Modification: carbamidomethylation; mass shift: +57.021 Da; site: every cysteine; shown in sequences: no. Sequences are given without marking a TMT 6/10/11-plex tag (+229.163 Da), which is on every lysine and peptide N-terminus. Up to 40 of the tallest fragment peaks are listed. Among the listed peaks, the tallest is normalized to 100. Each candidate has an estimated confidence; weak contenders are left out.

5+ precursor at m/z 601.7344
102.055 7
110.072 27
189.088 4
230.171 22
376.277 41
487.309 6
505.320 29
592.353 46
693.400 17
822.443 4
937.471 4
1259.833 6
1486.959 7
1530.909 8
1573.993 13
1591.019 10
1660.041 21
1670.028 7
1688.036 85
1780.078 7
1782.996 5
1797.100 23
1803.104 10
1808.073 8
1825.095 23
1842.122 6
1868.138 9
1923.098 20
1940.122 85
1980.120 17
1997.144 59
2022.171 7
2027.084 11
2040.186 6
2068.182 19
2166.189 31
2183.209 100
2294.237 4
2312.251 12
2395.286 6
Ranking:
  VSKKELNSNHDGADETSEK | very high
PTMs: only the fixed ones; Precursor error: +2.4 ppm; Intensity explained: 91%; Observed mass: 3003.636 Da
Matched peaks: 376.277 = y1, 505.320 = y2, 592.353 = y3, 693.400 = y4, 822.443 = y5, 937.471 = y6, 1259.833 = b5, 1486.959 = b7, 1573.993 = b8, 1688.036 = b9, 1825.095 = b10, 1940.122 = b11, 1997.144 = b12, 2068.182 = b13, 2183.209 = b14, 2312.251 = b15, 487.309 = y2-H2O, 1670.028 = b9-H2O, 1808.073 = b10-NH3, 1923.098 = b11-NH3, 1980.120 = b12-NH3, 2166.189 = b14-NH3, 2294.237 = b15-H2O, 2395.286 = b16-H2O, 1660.041 = a9, 1797.100 = a10, 2040.186 = a13, 189.088 = internal TS, 102.055 = Imm-E, 110.072 = Imm-H, 230.171 = whole tag

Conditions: Origin (species): Homo sapiens. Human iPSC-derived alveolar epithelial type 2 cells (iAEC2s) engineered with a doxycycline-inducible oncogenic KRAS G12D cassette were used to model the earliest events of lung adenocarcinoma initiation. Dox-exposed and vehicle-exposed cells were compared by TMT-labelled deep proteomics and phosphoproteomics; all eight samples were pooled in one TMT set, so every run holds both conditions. Conditions of this sample: strain: iPSC line with NKX2-1 GFP and SFTPC tdTomato reporters; material: iPSC-derived alveolar epithelial type 2 cells; genotype: doxycycline-inducible KRAS G12D in AAVS1; extract: whole proteome; tmt mix: doxycycline vs vehicle. Proteins were cut into peptides with trypsin. For these measurements the instrument was Q Exactive HF-X. Processing: isotope clusters collapsed and converted to charge 1; other peaks left as measured.